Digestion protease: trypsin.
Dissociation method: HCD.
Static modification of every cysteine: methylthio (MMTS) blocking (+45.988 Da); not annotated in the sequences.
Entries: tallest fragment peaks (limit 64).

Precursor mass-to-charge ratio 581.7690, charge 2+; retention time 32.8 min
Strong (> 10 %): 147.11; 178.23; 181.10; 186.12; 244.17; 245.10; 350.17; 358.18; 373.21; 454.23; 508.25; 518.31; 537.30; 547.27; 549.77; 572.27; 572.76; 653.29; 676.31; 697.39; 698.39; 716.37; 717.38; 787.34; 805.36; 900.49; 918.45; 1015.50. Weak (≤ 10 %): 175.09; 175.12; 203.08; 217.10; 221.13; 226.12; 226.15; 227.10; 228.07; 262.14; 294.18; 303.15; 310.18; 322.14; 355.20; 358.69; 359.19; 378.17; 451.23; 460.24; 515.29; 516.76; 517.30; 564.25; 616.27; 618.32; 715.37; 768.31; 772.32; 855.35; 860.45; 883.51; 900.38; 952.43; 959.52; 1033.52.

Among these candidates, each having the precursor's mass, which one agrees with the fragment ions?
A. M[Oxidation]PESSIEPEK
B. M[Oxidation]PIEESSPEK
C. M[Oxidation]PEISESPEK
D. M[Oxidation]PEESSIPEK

B, peptide M[Oxidation]PIEESSPEK. For the b and y ions, the match counts are 6 for A, 12 for B, 8 for C and 6 for D.

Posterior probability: 0.95
Fragment ions: 549.77 = precursor-CH4SO^2+ | 805.36 = y7 | 1015.50 = y9 | 572.76 = precursor-H2O^2+ | 547.27 = y5 | 918.45 = y8 | 373.21 = y3 | 508.25 = y9^2+ | 147.11 = y1 | 676.31 = y6 | 245.10 = b2 | 181.10 = b2-CH4SO | 787.34 = y7-H2O | 358.18 = b3 | 460.24 = y4 | 217.10 = a2 | 355.20 = y3-H2O | 294.18 = b3-CH4SO | 227.10 = int. PE | 616.27 = b5 | 952.43 = b9-CH4SO | 772.32 = b7-H2O